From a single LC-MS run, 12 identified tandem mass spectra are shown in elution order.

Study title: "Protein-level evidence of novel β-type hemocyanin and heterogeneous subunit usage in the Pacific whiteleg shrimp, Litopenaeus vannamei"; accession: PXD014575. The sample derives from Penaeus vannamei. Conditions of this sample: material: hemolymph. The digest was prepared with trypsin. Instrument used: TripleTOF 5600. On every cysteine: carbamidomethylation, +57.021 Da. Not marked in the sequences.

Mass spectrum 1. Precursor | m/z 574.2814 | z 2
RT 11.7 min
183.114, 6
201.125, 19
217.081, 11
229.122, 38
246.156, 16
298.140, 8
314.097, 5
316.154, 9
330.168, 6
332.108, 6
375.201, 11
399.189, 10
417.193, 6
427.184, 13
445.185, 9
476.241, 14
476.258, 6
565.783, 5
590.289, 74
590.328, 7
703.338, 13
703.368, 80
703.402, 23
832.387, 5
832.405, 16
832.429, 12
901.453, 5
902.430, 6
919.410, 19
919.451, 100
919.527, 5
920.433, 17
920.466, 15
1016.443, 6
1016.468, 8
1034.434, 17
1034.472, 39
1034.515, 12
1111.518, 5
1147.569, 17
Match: LDSELNTEAR - very strong
Ions assigned: 919.451 -> y8; 703.368 -> y6; 590.289 -> y5; 1034.472 -> y9; 229.122 -> b2; 201.125 -> a2; 246.156 -> y2; 832.405 -> y7; 476.241 -> y4; 427.184 -> b4-H2O; 217.081 -> internal SE; 375.201 -> y3; 316.154 -> b3; 445.185 -> b4; 298.140 -> b3-H2O; 1016.468 -> y9-H2O; 332.108 -> internal DSE; 902.430 -> y8-NH3; 330.168 -> internal SEL; 314.097 -> internal DSE-H2O; 901.453 -> y8-H2O

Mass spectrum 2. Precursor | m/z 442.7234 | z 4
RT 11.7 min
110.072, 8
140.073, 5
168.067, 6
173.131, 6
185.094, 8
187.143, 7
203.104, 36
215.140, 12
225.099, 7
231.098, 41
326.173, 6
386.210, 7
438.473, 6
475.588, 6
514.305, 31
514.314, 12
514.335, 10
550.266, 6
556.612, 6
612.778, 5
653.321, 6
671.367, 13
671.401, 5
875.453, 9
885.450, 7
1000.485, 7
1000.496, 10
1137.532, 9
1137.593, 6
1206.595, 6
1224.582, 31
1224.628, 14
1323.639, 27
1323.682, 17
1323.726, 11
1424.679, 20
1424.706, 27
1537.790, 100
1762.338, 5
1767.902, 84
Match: TELTVSHDFSHPNRK - strong
Ions assigned: 1537.790 -> y13; 231.098 -> b2; 203.104 -> a2; 1224.582 -> y10; 1424.706 -> y12; 215.140 -> internal LT; 514.314 -> y4; 1000.496 -> y8; 110.072 -> H immonium; 187.143 -> internal LT-CO; 225.099 -> internal SH; 438.473 -> p-NH3++++; 326.173 -> b3-H2O; 653.321 -> y11-H2O++

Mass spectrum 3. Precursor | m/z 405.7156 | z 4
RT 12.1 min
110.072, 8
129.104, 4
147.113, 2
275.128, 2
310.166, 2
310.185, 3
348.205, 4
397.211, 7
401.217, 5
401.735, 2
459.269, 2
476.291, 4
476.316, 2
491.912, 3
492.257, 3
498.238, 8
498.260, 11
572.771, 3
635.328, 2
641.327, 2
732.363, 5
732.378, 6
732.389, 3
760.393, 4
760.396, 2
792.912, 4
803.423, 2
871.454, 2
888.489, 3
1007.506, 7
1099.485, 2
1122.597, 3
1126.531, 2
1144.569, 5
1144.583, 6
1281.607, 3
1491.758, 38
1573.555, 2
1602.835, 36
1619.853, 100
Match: KPIHHGFAPHTSYK - very strong
Ions assigned: 1619.853 -> p; 1491.758 -> y13; 498.260 -> y4; 110.072 -> H immonium; 397.211 -> y3; 1007.506 -> y9; 401.217 -> p-H2O++++; 732.363 -> y6; 1144.569 -> y10; 476.291 -> b4; 348.205 -> internal PIH; 1281.607 -> y11; 1122.597 -> b10; 572.771 -> y10++; 491.912 -> b13+++; 888.489 -> b8; 871.454 -> b8-NH3; 459.269 -> b4-NH3; 147.113 -> y1; 1126.531 -> y10-H2O

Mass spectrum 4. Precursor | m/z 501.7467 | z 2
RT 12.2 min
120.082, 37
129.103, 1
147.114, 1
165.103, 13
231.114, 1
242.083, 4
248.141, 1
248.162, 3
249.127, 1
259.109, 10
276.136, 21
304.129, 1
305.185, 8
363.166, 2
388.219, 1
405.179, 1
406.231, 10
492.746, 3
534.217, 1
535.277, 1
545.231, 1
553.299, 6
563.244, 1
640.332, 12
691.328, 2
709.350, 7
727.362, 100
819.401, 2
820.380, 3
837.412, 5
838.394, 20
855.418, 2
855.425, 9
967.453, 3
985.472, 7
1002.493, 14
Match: FQSSFTGTK - very strong
Ions assigned: 727.362 -> y7; 120.082 -> F immonium; 276.136 -> b2; 838.394 -> y8-NH3; 1002.493 -> p; 640.332 -> y6; 406.231 -> y4; 259.109 -> b2-NH3; 305.185 -> y3; 709.350 -> y7-H2O; 553.299 -> y5; 837.412 -> y8-H2O; 492.746 -> p-H2O++; 248.162 -> y2; 363.166 -> b3; 855.418 -> y8; 388.219 -> y4-H2O; 147.114 -> y1; 248.141 -> a2; 129.103 -> y1-H2O; 249.127 -> internal FT; 231.114 -> internal FT-H2O

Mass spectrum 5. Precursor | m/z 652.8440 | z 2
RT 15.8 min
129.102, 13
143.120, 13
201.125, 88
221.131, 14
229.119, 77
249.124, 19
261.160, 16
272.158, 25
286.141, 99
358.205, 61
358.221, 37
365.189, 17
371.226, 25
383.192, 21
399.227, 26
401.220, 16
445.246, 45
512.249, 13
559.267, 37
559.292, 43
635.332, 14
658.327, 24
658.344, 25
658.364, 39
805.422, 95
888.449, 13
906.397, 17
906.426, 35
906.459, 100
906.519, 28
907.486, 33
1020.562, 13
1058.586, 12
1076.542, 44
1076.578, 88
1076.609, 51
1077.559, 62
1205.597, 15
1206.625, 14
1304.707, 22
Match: VEGLTFVNSPNK - very strong
Ions assigned: 906.459 -> y8; 286.141 -> b3; 805.422 -> y7; 201.125 -> a2; 1076.578 -> y10; 229.119 -> b2; 358.205 -> y3; 445.246 -> y4; 559.292 -> y5; 399.227 -> b4; 658.344 -> y6; 249.124 -> internal TF; 261.160 -> y2; 1205.597 -> y11; 221.131 -> internal TF-CO; 129.102 -> y1-H2O; 888.449 -> y8-H2O

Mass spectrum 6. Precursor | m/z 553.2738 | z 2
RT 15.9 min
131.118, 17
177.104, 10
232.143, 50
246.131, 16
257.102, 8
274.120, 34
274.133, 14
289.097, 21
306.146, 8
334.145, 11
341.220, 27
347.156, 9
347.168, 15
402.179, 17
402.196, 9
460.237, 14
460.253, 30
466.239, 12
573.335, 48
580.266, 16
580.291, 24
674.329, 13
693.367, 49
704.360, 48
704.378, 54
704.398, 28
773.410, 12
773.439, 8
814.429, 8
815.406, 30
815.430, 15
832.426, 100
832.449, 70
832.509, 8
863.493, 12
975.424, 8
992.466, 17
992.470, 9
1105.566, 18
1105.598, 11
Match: LCQMLLDGR - strong
Ions assigned: 832.426 -> y7; 704.378 -> y6; 232.143 -> y2; 573.335 -> y5; 274.120 -> b2; 460.253 -> y4; 815.406 -> y7-NH3; 289.097 -> internal CQ; 402.179 -> b3; 992.466 -> y8; 246.131 -> a2; 347.168 -> y3; 814.429 -> y7-H2O; 975.424 -> y8-NH3

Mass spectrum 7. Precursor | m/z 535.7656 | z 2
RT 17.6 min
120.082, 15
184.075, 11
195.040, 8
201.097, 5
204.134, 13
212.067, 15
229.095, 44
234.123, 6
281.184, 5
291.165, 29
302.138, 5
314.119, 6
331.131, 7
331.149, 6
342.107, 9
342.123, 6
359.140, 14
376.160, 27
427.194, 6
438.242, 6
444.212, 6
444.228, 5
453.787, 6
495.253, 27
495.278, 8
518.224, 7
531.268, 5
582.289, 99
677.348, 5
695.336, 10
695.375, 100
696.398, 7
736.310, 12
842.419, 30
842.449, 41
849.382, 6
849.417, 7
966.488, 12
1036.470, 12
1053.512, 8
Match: NNFLSGFSGK - very strong
Ions assigned: 695.375 -> y7; 582.289 -> y6; 229.095 -> b2; 842.449 -> y8; 291.165 -> y3; 376.160 -> b3; 495.253 -> y5; 120.082 -> F immonium; 212.067 -> b2-NH3; 359.140 -> b3-NH3; 204.134 -> y2; 438.242 -> y4; 849.382 -> b8-H2O; 677.348 -> y7-H2O; 201.097 -> a2

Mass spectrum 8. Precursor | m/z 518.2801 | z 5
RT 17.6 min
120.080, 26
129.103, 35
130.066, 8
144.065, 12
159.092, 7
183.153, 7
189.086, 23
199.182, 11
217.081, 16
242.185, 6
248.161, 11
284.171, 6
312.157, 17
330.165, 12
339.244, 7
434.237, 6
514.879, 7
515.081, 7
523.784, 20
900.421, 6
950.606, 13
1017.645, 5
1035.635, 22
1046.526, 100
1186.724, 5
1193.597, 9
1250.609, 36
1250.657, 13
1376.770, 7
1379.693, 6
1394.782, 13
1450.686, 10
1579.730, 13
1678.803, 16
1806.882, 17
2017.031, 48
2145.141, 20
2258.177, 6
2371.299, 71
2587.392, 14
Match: DTLIKPIKVEAEGFPREETWTK - very strong
Ions assigned: 1046.526 -> y8; 2371.299 -> y20; 2017.031 -> y17; 1250.609 -> y10; 129.103 -> y1-H2O; 120.080 -> F immonium; 189.086 -> a2; 2145.141 -> y18; 312.157 -> b3-H2O; 1806.882 -> y15; 217.081 -> b2; 1678.803 -> y14; 1579.730 -> y13; 1394.782 -> b13; 330.165 -> b3; 248.161 -> y2; 1450.686 -> y12; 1193.597 -> y9; 514.879 -> p-NH3^5; 159.092 -> W immonium; 1376.770 -> b13-H2O; 515.081 -> p-NH3^5 iso1; 242.185 -> internal IK; 2258.177 -> y19; 434.237 -> y3

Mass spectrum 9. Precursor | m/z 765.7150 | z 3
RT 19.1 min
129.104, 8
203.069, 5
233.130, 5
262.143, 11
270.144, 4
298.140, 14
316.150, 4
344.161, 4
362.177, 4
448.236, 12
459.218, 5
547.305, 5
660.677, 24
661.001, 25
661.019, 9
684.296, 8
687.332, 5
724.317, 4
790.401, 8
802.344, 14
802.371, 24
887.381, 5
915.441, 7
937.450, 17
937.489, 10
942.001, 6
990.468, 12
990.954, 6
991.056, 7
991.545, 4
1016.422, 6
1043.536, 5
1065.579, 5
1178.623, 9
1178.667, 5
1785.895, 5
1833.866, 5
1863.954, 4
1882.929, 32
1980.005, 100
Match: DSLPPYTVEDLKFNEVSVDK - very strong
Ions assigned: 1980.005 -> y17; 1882.929 -> y16; 937.450 -> y8; 298.140 -> b3-H2O; 448.236 -> y4; 262.143 -> y2; 1178.623 -> y10; 790.401 -> y7; 915.441 -> b16-H2O++; 687.332 -> internal PPYTVE; 547.305 -> y5; 1785.895 -> y15; 203.069 -> b2; 316.150 -> b3

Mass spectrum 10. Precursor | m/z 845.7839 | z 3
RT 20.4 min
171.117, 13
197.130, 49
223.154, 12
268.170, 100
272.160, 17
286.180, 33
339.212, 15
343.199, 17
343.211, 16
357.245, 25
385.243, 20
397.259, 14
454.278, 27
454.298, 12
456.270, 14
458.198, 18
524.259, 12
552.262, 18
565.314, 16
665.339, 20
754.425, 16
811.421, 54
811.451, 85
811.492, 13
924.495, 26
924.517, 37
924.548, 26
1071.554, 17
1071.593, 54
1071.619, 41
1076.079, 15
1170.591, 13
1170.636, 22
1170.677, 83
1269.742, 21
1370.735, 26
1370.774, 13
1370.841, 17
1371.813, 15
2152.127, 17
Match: LTAVAATSTDAYTVVFLGTAQGHLK - strong
Ions assigned: 268.170 -> b3-H2O; 811.451 -> y8; 1170.677 -> y11; 1071.593 -> y10; 197.130 -> b2-H2O; 924.517 -> y9; 286.180 -> b3; 454.278 -> y4; 1269.742 -> y12; 385.243 -> b4; 343.199 -> internal TAVA; 272.160 -> internal TAV; 754.425 -> y7; 565.314 -> y5-NH3; 1076.079 -> y21++; 397.259 -> y3; 1370.774 -> y13

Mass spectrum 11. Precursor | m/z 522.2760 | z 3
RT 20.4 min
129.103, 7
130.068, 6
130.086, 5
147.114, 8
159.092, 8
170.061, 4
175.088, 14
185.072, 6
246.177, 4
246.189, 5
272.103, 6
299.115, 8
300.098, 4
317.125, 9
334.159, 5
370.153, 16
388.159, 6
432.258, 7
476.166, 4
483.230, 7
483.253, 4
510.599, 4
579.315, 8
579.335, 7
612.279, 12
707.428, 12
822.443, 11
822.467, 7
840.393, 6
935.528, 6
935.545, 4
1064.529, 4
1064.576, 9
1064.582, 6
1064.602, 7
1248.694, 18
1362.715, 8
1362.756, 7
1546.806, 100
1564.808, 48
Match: WNSIELDKFWVK - very strong
Ions assigned: 1564.808 -> p; 370.153 -> b3-H2O; 707.428 -> y5; 612.279 -> b5-H2O; 822.443 -> y6; 1064.576 -> y8; 159.092 -> W immonium; 147.114 -> y1; 432.258 -> y3; 483.230 -> b4-H2O; 129.103 -> y1-H2O; 579.335 -> y4; 935.528 -> y7; 840.393 -> b7-H2O; 388.159 -> b3; 130.086 -> y1-NH3; 246.177 -> y2

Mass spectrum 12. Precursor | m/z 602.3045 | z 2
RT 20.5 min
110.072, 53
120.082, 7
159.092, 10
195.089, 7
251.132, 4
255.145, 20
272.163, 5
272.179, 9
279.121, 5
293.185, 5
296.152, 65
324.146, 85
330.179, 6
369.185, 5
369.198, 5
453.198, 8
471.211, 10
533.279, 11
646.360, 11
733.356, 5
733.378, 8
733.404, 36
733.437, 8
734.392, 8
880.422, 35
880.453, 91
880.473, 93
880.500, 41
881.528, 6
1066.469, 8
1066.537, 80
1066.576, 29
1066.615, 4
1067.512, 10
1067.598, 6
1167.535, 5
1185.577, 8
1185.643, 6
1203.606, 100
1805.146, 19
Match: HWFSLFNPR - very strong
Ions assigned: 1203.606 -> p; 880.473 -> y7; 324.146 -> b2; 1066.537 -> y8; 296.152 -> a2; 110.072 -> H immonium; 733.404 -> y6; 255.145 -> y2-NH3; 646.360 -> y5; 533.279 -> y4; 159.092 -> W immonium; 471.211 -> b3; 453.198 -> b3-H2O; 120.082 -> F immonium; 369.185 -> y3-NH3